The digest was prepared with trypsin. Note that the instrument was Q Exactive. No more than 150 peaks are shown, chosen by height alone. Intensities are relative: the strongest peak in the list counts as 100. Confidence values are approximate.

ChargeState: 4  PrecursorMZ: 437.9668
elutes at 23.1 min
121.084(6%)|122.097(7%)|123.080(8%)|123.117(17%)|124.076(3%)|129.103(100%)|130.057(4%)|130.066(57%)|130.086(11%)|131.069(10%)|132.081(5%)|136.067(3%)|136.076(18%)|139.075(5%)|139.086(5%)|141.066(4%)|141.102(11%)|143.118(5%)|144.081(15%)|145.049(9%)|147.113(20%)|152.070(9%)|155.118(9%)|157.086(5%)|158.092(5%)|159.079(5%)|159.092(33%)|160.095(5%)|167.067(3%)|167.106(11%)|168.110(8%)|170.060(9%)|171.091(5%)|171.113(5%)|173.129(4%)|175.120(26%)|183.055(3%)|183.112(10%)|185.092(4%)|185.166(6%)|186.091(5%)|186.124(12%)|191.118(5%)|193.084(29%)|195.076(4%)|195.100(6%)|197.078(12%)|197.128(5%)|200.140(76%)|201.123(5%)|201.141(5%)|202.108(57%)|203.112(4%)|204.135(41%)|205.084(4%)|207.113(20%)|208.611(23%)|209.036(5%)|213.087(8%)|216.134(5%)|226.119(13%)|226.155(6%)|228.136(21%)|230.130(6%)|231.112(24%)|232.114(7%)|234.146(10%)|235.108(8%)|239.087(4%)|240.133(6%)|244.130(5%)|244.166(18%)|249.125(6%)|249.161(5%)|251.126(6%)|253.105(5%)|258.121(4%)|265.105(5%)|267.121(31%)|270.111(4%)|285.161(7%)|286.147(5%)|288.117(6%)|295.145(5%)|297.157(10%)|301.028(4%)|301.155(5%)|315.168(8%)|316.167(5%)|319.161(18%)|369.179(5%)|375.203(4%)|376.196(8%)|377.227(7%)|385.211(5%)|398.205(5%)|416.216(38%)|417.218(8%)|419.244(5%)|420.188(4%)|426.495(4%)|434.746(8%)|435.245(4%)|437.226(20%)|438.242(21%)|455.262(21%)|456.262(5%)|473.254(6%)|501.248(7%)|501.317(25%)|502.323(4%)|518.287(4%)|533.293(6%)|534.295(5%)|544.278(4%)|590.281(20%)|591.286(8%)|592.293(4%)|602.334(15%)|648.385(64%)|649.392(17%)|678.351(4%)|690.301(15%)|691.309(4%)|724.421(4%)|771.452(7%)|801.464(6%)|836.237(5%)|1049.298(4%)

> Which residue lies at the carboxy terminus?
K, lysine.

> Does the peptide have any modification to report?
None to report.

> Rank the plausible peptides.
DKAWFEKNWGAPDGK
ID confidence: very strong

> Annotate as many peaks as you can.
y1-H2O	129.10
y2	204.14
y4	416.22
imm W	159.09
y4++	208.61
y1	147.11
y3	319.16
b2-H2O	226.12
y2-H2O	186.12
y1-NH3	130.09
b3-H2O	297.16
b3	315.17
y4 M+1	417.22
b4	501.25
b4++	251.13
a4	473.25
y4-H2O	398.21
a2	216.13
b2	244.13
y3-H2O	301.16
imm W M+1	160.10
y6	544.28